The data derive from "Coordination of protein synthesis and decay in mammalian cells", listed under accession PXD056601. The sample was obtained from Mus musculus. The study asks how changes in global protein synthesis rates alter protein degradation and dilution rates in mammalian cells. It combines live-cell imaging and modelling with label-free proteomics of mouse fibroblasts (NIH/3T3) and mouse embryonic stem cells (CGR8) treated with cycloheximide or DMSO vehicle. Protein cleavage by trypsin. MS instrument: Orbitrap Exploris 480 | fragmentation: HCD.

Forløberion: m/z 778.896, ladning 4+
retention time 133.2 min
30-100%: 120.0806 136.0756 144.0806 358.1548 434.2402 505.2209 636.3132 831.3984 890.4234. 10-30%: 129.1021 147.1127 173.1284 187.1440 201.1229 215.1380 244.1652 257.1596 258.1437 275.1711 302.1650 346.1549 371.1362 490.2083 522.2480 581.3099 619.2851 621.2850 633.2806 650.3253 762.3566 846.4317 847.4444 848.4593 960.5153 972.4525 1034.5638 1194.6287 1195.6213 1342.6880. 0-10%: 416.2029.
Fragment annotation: y1 = 147.1127 | y7 = 831.3984 | y7 2+ = 416.2029 | b16 2+ = 890.4234 | y1-H2O = 129.1021 | Imm-Y = 136.0756
Possible peptides:
1. DGDAQSLKEHLIDELDYILLPTEGWNK [0.60]
2. none of these [0.40]
Observed mass: 3111.555 Da